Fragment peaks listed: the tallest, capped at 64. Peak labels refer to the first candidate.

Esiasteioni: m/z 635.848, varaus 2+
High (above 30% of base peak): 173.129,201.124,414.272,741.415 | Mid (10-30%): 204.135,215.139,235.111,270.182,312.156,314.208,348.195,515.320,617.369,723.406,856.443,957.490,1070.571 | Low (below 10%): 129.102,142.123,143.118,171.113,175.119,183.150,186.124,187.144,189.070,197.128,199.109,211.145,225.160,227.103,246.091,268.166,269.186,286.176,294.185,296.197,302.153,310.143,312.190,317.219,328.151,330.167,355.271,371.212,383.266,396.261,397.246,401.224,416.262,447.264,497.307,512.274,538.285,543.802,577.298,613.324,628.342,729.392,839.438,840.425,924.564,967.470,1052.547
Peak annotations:
129.102: y1-H2O
143.118: int LG-CO
171.113: int LG
173.129: a2
183.150: int PL-CO
186.124: y2-H2O
187.144: int LT-CO
197.128: int LT-H2O
199.109: int TP
201.124: b2
204.135: y2
211.145: int PL
215.139: int LT
227.103: int PE
268.166: int PLG
296.197: b3-H2O
312.156: int LTD-H2O
314.208: b3
317.219: y3
328.151: int PET
330.167: int LTD
371.212: y7++
396.261: y4-H2O
397.246: b4-H2O
414.272: y4
497.307: y5-H2O
512.274: b5-H2O
515.320: y5
538.285: int PETPL
723.406: y7-H2O
741.415: y7
856.443: y8
957.490: y9
1070.571: y10
Best candidate: SLLTDPETPLGK
Estimated probability: 0.99
PTMs: none
Calculated monoisotopic mass: 1269.6816 Da
Share of listed intensity explained: 74%
Backbone bonds with an ion: 8 of 11
Source protein: C3a anaphylatoxin chemotactic receptor (C3AR1, Q16581)
Taxon: Homo sapiens
Observed mass: 1269.681 Da
Order taken from the database: S1-L2, P6-E7, G11-K12

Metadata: Organism(s): Homo sapiens. Fragmentation used: HCD.